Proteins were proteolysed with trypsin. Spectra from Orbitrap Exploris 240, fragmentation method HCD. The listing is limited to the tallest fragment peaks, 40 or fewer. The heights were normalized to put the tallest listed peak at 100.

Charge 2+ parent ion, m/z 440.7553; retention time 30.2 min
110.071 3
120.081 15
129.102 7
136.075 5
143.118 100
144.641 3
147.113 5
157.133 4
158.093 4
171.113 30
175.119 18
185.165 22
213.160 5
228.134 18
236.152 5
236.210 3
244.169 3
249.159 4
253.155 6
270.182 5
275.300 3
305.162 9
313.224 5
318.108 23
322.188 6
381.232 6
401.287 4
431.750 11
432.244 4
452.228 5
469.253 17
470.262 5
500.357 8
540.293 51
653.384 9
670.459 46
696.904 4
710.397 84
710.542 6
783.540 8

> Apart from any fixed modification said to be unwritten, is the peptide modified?
None.

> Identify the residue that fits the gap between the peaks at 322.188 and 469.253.
For a gap of 147.065, the match is phenylalanine (F), with residue mass 147.068.

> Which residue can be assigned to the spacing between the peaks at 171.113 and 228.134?
Difference 57.021, in line with glycine (G) (residue mass 57.021).

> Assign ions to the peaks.
y1 +R at 175.119, y2 +F at 322.188, y3 +F at 469.253, y4 +A at 540.293, y6 +GL at 710.397, b2 +GL at 171.113, b3 +G at 228.134, y1-NH3 at 158.093, y2-NH3 at 305.162, y3-NH3 at 452.228, a2 at 143.118, p-H2O++ at 431.750, p-NH3++ at 432.244, immonium F at 120.081

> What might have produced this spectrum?
GLGLAFFR (confident, 99%)

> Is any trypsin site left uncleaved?
No site was missed.

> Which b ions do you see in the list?
b2 and b3.

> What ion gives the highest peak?
Ion a2 is the peak at m/z 143.118: the first 2 residues (GL), charge 1+, minus CO.